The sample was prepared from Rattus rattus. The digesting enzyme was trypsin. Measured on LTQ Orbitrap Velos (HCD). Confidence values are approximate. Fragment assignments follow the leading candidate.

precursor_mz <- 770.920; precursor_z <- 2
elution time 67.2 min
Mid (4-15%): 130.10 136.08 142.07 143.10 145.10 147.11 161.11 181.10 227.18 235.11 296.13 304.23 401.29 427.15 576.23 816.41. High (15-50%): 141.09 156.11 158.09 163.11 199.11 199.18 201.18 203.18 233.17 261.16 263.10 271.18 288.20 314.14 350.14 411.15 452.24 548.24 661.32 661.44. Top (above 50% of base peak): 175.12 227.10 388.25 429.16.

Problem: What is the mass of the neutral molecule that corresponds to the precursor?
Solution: 1539.825 Da, from (m/z − 1.00728) × 2.

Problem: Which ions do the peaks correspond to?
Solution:
175.12	y1
429.16	int(PESD)
661.44	y5
350.14	int(SDF)
271.18	y2-NH3
314.14	int(PES)
158.09	y1-NH3
288.20	y2
452.24	b1
296.13	int(PES-H2O)
576.23	int(PESDF)
816.41	b5-CH4SO
401.29	y3

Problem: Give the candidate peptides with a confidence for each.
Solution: [iTRAQ8plex]-M[Oxidation]PESDFLIIR (firm, 99%)